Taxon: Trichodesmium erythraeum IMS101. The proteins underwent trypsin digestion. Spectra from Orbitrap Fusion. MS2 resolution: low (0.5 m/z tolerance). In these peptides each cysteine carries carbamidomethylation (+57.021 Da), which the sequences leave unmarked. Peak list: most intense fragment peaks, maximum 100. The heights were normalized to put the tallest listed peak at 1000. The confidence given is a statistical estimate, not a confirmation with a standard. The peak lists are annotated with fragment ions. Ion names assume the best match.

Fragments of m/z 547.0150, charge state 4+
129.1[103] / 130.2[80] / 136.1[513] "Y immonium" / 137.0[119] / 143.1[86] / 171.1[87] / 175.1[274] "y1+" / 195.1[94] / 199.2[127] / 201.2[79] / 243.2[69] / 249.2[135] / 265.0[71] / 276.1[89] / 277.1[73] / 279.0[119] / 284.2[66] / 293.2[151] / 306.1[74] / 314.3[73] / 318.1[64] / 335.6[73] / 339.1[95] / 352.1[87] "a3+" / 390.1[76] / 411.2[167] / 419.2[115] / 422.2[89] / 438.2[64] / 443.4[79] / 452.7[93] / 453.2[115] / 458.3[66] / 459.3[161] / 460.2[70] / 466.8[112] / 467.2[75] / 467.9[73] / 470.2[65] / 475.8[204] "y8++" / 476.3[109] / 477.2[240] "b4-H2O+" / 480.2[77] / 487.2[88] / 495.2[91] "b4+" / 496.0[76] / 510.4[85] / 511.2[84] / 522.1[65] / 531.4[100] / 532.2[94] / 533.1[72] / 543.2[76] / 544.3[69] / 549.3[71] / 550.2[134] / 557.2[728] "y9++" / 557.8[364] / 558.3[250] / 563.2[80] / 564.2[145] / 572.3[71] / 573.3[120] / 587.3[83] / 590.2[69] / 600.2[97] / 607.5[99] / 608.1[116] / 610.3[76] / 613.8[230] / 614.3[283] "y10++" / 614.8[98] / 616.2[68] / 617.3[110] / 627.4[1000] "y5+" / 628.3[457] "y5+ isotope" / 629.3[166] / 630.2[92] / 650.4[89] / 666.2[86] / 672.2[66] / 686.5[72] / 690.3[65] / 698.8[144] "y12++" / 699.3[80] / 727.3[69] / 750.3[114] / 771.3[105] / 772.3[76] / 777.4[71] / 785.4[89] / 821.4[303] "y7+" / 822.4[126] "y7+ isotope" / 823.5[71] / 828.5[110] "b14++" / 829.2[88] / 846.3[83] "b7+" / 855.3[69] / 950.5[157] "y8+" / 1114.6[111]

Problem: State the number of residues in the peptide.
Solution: Peptide length = 18 residues.

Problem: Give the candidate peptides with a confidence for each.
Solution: {"ESYDMYGIIYEGHPNLKR": "confident"}

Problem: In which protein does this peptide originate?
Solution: NAD(P)H-quinone oxidoreductase subunit J (ndhJ, Q10YT5), residues 122 to 139.

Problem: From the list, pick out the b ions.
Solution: b4, b7 and b14.